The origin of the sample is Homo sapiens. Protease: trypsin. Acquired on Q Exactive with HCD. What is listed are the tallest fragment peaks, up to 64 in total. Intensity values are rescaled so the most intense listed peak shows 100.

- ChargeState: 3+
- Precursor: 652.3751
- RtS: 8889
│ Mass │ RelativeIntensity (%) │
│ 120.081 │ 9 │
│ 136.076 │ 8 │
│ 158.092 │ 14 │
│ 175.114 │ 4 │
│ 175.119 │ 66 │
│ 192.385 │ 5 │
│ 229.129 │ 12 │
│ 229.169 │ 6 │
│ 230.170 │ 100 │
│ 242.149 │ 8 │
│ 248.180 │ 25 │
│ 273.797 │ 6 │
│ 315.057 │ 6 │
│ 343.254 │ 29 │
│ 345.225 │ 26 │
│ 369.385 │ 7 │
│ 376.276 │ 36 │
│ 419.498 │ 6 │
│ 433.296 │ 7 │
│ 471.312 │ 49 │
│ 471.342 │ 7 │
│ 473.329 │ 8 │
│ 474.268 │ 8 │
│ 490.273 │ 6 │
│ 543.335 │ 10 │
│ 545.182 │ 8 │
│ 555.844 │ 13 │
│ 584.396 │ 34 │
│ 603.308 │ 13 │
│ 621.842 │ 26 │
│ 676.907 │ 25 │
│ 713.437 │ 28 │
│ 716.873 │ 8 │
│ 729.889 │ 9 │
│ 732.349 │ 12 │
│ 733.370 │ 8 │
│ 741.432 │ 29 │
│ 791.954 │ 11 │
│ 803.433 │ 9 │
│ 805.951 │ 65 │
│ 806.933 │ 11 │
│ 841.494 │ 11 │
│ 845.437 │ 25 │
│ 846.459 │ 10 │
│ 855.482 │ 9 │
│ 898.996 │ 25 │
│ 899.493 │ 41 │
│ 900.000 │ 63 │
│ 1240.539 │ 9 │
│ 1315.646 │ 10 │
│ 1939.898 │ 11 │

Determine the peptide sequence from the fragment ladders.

The precursor m/z of 652.3751 at charge 3+ translates to a neutral mass of 1954.103 Da.

The y ions, taken from the C-terminus, build up from water plus a proton (19.018):
y1 175.119: +156.101 = R
y3 345.225: +170.106 = perhaps A + V, or G + L/I (order unknown)
y4 474.268: +129.043 = E
y5 603.308: +129.040 = E
y6 732.349: +129.041 = E
y7 845.437: +113.088 = L/I
Gap from the last y ion to MH+: 1109.67 = residues not identified by this step

b series, read from the N-terminus, beginning at a proton (1.007):
b1 343.254: +342.247 = L/I with the terminal +229.16
b2 471.312: +128.058 = Q
b3 584.396: +113.084 = L/I
b4 713.437: +129.041 = E
b5 841.494: +128.057 = Q

The complement of y 845.437 lies 269.19 from b 841.494: perhaps L/I + R (order unknown)

These singly charged ions give only part of the sequence: (tmt)-LQLEQ<269.19>LEEE<170.106>R. I and L are not distinguished.

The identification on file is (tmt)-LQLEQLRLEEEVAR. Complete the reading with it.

269.19 Da is LR, whose residues add up to 269.185.
170.106 Da is VA, whose residues add up to 170.106.
Total: 1954.105 Da calculated, 1954.103 Da from the precursor.

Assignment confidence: 0.99
Peak identities:
ion	m/z
y1-NH3	158.092
y1	175.119
y2-NH3	229.129
cleaved tag	230.170
int(QL)	242.149
b1	343.254
y3	345.225
b2	471.312
y4	474.268
b7++	555.844
b3	584.396
y5	603.308
y10++	621.842
b9++	676.907
b4	713.437
y6	732.349
b10++	741.432
b11++	805.951
y13++	806.933
b5	841.494
y7	845.437
b12++	855.482